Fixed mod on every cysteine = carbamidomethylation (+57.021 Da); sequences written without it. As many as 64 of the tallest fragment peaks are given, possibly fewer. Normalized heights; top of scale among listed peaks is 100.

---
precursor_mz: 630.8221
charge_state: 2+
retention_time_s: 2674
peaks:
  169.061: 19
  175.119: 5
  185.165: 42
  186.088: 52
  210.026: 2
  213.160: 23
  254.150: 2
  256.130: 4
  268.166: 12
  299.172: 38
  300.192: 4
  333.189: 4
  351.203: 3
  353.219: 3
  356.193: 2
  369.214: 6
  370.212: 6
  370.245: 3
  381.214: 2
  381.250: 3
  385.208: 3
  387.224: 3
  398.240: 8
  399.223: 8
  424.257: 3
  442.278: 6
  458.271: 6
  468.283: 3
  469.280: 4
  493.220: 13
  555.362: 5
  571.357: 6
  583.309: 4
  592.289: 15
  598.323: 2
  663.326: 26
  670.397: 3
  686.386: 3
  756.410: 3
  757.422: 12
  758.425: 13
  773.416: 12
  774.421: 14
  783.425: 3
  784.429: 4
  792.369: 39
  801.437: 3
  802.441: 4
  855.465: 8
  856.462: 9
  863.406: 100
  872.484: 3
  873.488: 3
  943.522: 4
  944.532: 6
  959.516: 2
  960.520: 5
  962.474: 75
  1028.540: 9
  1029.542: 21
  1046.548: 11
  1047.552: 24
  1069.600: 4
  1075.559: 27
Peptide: GQIVAEAVCSAR
Posterior probability: 99%
Molecular formula: C51H89N17O18S | Calculated monoisotopic mass: 1259.6292 Da | Error: +0.3 ppm | Share of listed intensity explained: 65% | Bond coverage: 9 of 11 | Neutral mass: 1259.630 Da
Peaks accounted for: 175.119 y1, 333.189 y3, 493.220 y4, 592.289 y5, 663.326 y6, 792.369 y7, 863.406 y8, 962.474 y9, 1075.559 y10, 186.088 b2, 299.172 b3, 398.240 b4, 469.280 b5, 598.323 b6, 169.061 b2-NH3, 381.214 b4-NH3, 370.245 a4, 185.165 internal IV-CO, 213.160 internal IV

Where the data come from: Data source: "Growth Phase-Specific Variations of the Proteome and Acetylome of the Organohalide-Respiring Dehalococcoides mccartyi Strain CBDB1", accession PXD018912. The biological material was derived from Dehalococcoides mccartyi CBDB1. Urea lysis with freeze/thaw and sonication, DTT/IAA, trypsin digestion, C18 desalting; acetyl-lysine peptides enriched with PTMScan antibody beads; nanoLC C18 100 min gradient, Orbitrap Fusion or Q Exactive HF, HCD data-dependent acquisition. Conditions of this sample: strain: CBDB1; material: cells; medium: carbonate-buffered synthetic medium with acetate, hydrogen and 1,2,3-trichlorobenzene. Proteins were proteolysed with trypsin.